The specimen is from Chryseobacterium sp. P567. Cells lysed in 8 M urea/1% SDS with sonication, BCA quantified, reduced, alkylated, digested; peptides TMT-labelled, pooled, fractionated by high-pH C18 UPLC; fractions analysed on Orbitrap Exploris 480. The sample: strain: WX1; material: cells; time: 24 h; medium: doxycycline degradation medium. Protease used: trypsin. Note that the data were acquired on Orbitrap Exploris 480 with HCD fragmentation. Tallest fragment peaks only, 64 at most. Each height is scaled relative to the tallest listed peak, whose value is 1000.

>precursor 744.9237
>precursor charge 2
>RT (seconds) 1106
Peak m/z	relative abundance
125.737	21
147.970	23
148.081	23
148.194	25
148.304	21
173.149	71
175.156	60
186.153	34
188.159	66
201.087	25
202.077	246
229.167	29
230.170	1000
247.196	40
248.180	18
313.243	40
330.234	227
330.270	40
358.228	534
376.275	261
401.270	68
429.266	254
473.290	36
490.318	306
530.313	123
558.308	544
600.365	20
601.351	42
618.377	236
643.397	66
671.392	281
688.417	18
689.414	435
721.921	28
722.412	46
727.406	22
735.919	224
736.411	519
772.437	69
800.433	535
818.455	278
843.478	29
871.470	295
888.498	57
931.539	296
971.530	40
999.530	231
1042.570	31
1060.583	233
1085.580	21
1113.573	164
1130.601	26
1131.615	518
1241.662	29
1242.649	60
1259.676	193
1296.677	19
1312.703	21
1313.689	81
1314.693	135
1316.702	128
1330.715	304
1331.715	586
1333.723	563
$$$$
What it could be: {"[+229.1629]-QAELEAQNK[+229.1629]": "high"}
Modifications: a TMT 6/10/11-plex tag on the N-terminus and a TMT 6/10/11-plex tag on K9 | Calculated mass: 1487.8350 Da | Cleavages seen: 8 of 8 | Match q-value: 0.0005 | Protein: DUF1049 domain-containing protein (EU348_13415, A0A411DP25) | Measured neutral mass: 1487.833 Da
Peaks accounted for:
| m/z | ion |
|---|---|
| 230.170 | tag ion |
| 558.308 | b3 |
| 800.433 | b5 |
| 358.228 | b1 |
| 736.411 | prec-NH3++ |
| 1131.615 | y8 |
| 689.414 | y4 |
| 490.318 | y2 |
| 931.539 | y6 |
| 871.470 | b6 |
| 671.392 | b4 |
| 818.455 | y5 |
| 376.275 | y1 |
| 429.266 | b2 |
| 618.377 | y3 |
| 1060.583 | y7 |
| 999.530 | b7 |
| 330.234 | a1 |
| 735.919 | prec-H2O++ |
| 1113.573 | b8 |
| 530.313 | a3 |
| 772.437 | a5 |
| 401.270 | a2 |
| 643.397 | a4 |
| 601.351 | y3-NH3 |
| 971.530 | a7 |
| 473.290 | y2-NH3 |
| 1042.570 | y7-H2O |
| 843.478 | a6 |
| 201.087 | internal AE |
| 1085.580 | a8 |
| 600.365 | y3-H2O |